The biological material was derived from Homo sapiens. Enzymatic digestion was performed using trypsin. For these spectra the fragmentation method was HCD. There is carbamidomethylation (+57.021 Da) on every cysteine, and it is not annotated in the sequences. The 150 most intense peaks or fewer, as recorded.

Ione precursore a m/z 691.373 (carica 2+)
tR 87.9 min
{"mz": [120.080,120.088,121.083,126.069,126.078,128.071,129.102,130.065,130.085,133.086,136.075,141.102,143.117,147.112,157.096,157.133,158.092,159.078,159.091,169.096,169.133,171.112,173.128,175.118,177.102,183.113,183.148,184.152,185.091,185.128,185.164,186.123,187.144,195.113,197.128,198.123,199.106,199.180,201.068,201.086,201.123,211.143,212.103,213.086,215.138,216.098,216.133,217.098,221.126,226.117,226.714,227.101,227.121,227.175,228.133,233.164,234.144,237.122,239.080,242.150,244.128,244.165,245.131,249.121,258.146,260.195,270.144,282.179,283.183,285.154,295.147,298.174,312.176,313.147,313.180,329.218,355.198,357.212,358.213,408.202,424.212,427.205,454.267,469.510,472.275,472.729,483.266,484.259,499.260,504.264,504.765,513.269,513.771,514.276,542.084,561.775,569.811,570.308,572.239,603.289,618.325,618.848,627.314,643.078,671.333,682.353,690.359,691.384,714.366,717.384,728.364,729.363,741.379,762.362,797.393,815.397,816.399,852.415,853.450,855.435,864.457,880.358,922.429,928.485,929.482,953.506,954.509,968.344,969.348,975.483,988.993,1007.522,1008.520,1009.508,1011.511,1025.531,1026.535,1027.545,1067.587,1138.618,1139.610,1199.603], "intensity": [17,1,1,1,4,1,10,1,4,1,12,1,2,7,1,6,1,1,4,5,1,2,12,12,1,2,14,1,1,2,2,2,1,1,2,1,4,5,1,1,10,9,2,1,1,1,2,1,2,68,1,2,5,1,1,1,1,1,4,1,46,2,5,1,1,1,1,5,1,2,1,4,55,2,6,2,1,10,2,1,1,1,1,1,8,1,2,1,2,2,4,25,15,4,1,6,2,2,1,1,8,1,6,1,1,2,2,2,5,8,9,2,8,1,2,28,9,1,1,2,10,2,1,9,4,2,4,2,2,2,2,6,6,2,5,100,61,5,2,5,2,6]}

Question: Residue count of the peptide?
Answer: 12 residues long.

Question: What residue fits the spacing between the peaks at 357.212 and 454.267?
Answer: Difference 97.055, in line with proline (P) (residue mass 97.053).

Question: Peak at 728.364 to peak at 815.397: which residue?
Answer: Subtraction gives 87.033, which matches the residue mass of serine (S) (87.032).

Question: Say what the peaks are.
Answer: 1025.53 -> y9, 226.12 -> b2-H2O, 1026.54 -> y9 13C, 312.18 -> y2, 244.13 -> b2, 815.40 -> y7, 513.27 -> y9(2+), 513.77 -> y9(2+) 13C, 183.15 -> internal LP-CO, 173.13 -> internal LS-CO, 175.12 -> y1, 201.12 -> internal LS, 357.21 -> b3, 928.49 -> y8, 728.36 -> y6, 211.14 -> internal LP, 816.40 -> y7 13C, 313.18 -> y2 13C, 1008.52 -> y9-H2O 13C, 627.31 -> y5, 1007.52 -> y9-H2O, 1138.62 -> y10, 1027.55 -> y9 13C2, 227.12 -> b2-H2O 13C, 199.18 -> internal LL-CO, 245.13 -> b2 13C, 929.48 -> y8 13C, 514.28 -> y9(2+) 13C2, 298.17 -> internal PLS, 504.26 -> y9-H2O(2+), 729.36 -> y6 13C, 797.39 -> y7-H2O, 183.11 -> internal LS-H2O, 358.21 -> b3 13C, 329.22 -> a3, 570.31 -> y10(2+) 13C, 569.81 -> y10(2+), 216.13 -> a2, 454.27 -> b4, 427.21 -> y3, 408.20 -> y7(2+), 158.09 -> y1-NH3, 295.15 -> y2-NH3, 227.18 -> internal LL, 184.15 -> internal LP-CO 13C

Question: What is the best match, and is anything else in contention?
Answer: (+43.01)-SLLPLSTSLDHR
Assignment confidence: 99%

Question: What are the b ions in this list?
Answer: b2, b3 and b4.

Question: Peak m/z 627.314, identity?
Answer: The peak at m/z 627.314 is y5: the last 5 residues (SLDHR), charge 1+.